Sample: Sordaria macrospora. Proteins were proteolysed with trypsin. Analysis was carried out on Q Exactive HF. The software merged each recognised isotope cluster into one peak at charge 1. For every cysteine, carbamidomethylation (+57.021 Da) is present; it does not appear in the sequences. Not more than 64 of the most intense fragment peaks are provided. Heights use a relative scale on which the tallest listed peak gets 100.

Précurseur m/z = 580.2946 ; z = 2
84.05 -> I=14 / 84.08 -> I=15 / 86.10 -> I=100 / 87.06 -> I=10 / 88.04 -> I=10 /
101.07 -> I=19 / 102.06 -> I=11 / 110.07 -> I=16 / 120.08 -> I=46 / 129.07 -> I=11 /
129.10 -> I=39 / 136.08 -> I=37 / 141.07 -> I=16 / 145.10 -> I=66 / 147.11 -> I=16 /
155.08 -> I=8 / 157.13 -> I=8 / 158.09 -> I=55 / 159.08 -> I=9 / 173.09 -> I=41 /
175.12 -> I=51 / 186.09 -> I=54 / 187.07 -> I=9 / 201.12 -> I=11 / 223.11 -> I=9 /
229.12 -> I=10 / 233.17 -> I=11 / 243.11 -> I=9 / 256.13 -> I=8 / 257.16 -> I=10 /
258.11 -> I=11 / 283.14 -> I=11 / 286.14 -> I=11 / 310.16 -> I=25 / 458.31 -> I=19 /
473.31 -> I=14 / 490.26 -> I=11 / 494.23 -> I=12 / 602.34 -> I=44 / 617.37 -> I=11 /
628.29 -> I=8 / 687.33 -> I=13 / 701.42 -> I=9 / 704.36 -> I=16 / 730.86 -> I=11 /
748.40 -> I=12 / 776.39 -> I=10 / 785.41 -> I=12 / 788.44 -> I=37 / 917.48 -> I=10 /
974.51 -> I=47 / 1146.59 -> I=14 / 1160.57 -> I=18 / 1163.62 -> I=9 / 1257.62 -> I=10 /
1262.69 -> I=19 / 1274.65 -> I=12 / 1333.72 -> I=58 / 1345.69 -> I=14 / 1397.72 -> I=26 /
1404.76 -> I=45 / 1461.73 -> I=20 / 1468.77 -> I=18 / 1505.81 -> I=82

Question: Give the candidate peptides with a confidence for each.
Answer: NAGESVGWLAR - 99%

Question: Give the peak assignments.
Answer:
y1 175.12
y5 602.34
y6 701.42
y7 788.44
y8 917.48
y9 974.51
b2 186.09
b3 243.11
a1 87.06
a2 158.09
internal AGE 258.11
imm(E-H2O) 84.05
imm(L/I) 86.10
imm(E) 102.06

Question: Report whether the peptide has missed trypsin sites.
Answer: Missed cleavages: none.